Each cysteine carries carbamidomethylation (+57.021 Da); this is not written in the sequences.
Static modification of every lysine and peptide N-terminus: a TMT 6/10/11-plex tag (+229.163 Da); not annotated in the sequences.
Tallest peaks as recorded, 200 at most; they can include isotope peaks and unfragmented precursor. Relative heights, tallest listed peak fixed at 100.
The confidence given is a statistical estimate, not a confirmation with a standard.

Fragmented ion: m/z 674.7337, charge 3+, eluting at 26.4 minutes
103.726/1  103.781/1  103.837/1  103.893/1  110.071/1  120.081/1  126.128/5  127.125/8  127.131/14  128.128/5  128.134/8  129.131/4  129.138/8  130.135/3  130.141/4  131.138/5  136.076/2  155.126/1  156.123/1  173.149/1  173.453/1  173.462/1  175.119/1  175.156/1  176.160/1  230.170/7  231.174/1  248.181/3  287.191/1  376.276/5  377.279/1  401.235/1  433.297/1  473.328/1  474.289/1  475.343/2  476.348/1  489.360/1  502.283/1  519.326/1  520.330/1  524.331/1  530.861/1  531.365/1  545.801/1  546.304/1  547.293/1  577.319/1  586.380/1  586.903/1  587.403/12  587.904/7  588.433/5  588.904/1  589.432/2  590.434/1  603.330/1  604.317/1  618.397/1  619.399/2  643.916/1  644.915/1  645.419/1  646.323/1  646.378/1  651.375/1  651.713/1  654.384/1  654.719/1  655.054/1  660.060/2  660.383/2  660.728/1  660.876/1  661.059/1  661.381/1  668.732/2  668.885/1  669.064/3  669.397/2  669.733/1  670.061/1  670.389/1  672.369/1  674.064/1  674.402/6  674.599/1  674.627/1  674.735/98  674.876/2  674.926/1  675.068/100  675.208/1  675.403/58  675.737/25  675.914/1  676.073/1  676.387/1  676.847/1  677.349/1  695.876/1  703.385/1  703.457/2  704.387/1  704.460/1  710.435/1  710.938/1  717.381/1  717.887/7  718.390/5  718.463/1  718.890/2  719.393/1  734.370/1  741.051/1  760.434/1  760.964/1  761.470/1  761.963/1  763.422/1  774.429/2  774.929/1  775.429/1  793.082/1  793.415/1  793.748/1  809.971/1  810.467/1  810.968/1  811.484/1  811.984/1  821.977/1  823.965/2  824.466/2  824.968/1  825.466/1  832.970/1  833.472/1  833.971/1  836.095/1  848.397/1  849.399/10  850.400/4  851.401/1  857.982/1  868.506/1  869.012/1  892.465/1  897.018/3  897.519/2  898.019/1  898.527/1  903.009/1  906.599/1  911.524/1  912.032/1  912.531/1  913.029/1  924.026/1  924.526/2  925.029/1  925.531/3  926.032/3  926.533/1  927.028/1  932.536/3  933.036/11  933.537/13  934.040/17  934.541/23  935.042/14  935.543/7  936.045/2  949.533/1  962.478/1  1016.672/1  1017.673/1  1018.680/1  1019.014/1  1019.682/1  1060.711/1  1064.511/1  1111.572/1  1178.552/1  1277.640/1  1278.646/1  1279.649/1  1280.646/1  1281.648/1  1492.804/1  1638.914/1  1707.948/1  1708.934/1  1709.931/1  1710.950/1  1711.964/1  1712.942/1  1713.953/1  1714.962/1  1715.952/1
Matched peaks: 376.276 -> y1 | 475.343 -> y2 | 588.433 -> y3 | 703.457 -> y4 | 1060.711 -> y5 | 530.861 -> y5++ | 587.403 -> y6++ | 710.435 -> y8++ | 760.964 -> y9++ | 811.484 -> y10++ | 868.506 -> y11++ | 287.191 -> b1 | 401.235 -> b2 | 502.283 -> b3 | 603.330 -> b4 | 734.370 -> b5 | 849.399 -> b6 | 962.478 -> b7 | 717.887 -> b9++ | 774.429 -> b10++ | 823.965 -> b11++ | 651.375 -> b8-H2O++ | 474.289 -> a3 | 668.732 -> prec-H2O+++ | 669.064 -> prec-NH3+++ | 674.735 -> prec+++ | 586.380 -> internal DIK | 230.170 -> tag ion | 126.128 -> reporter | 127.125 -> reporter | 127.131 -> reporter | 128.128 -> reporter | 128.134 -> reporter | 129.131 -> reporter | 129.138 -> reporter | 130.135 -> reporter | 130.141 -> reporter | 131.138 -> reporter | 231.174 -> tag ion isotope | 377.279 -> y1 isotope | 476.348 -> y2 isotope | 531.365 -> y5++ isotope | 587.904 -> y6++ isotope | 589.432 -> y3 isotope | 590.434 -> y3 2nd isotope | 669.397 -> prec-NH3+++ isotope | 669.733 -> prec-NH3+++ 2nd isotope | 675.068 -> prec+++ isotope | 675.403 -> prec+++ 2nd isotope | 675.737 -> prec+++ 3rd isotope | 704.460 -> y4 isotope | 710.938 -> y8++ isotope | 718.390 -> b9++ isotope | 718.890 -> b9++ 2nd isotope | 719.393 -> b9++ 3rd isotope | 761.470 -> y9++ isotope | 774.929 -> b10++ isotope | 775.429 -> b10++ 2nd isotope | 811.984 -> y10++ isotope | 824.466 -> b11++ isotope | 824.968 -> b11++ 2nd isotope | 825.466 -> b11++ 3rd isotope | 850.400 -> b6 isotope | 851.401 -> b6 2nd isotope | 869.012 -> y11++ isotope
Top hit: GNTTMDIKDLVK 99%
Molecular formula: C80[13C]12H159N18[15N]3O26S | Calculated mass: 2021.1799 Da | Explained intensity: 71% | Cleavages seen: 11 of 11 | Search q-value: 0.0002 | Protein match: Calcium-binding tyrosine phosphorylation-regulated protein (CABYR, O75952) | Residues: 49-60 | Species: Homo sapiens

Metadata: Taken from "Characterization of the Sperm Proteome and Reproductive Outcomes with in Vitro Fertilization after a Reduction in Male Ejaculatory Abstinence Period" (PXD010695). The sample is from Homo sapiens. Conditions of this sample: material: sperm from semen; clinical group: normal. Enzyme: trypsin. Instrument and fragmentation method: Orbitrap Fusion, HCD.